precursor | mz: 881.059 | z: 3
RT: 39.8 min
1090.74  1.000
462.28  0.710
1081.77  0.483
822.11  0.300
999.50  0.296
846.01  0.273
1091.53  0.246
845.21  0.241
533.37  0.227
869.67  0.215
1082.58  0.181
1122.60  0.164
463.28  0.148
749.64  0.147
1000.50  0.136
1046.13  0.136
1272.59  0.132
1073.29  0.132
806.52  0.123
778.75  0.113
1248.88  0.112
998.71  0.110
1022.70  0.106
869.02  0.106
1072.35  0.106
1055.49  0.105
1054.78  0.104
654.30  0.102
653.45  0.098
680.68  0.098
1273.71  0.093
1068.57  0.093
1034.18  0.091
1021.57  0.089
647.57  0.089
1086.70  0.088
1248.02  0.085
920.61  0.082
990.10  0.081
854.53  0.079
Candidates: {"YDAANHDVISN(+0.98)ASC(+57.02)TTNC(+57.02)LAPFAK": 0.80, "YDAAN(+0.98)HDVISNASC(+57.02)TTNC(+57.02)LAPFAK": 0.10}
Protein match: Glyceraldehyde-3-phosphate dehydrogenase 1 (gapA, P09124); Position in protein: 139-162; Measured neutral mass: 2640.155 Da
Matched peaks (first sequence):
1090.74  1.000 <b20 2+>
462.28  0.710 <y4>
1081.77  0.483 <b20-H2O 2+>
822.11  0.300 <y15 2+>
999.50  0.296 <b9>
846.01  0.273 <none>
1091.53  0.246 <none>
845.21  0.241 <none>
533.37  0.227 <y5>
869.67  0.215 <none>
1082.58  0.181 <none>
1122.60  0.164 <y10>
463.28  0.148 <y4 isotope>
749.64  0.147 <none>
1000.50  0.136 <b9 isotope>
1046.13  0.136 <b19-H2O 2+>
1272.59  0.132 <b12>
1073.29  0.132 <none>
806.52  0.123 <y7>
778.75  0.113 <none>
1248.88  0.112 <none>
998.71  0.110 <b18 2+>
1022.70  0.106 <none>
869.02  0.106 <none>
1072.35  0.106 <none>
1055.49  0.105 <none>
1054.78  0.104 <none>
654.30  0.102 <b6-H2O>
653.45  0.098 <none>
680.68  0.098 <none>
1273.71  0.093 <b12 isotope>
1068.57  0.093 <b10-H2O>
1034.18  0.091 <none>
1021.57  0.089 <y9>
647.57  0.089 <none>
1086.70  0.088 <none>
1248.02  0.085 <b23 2+>
920.61  0.082 <y8>
990.10  0.081 <none>
854.53  0.079 <none>

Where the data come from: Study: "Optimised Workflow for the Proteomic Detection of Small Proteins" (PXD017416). Organism of origin: Bacillus subtilis subsp. subtilis str. 168. Experimental condition: strain: 168 trp+; material: cells (intracellular proteins); extract: Lys-C digest; method: LTQ Orbitrap Elite, CID. The fragmentation method was CID. Fragment m/z values are accurate only to about 0.5.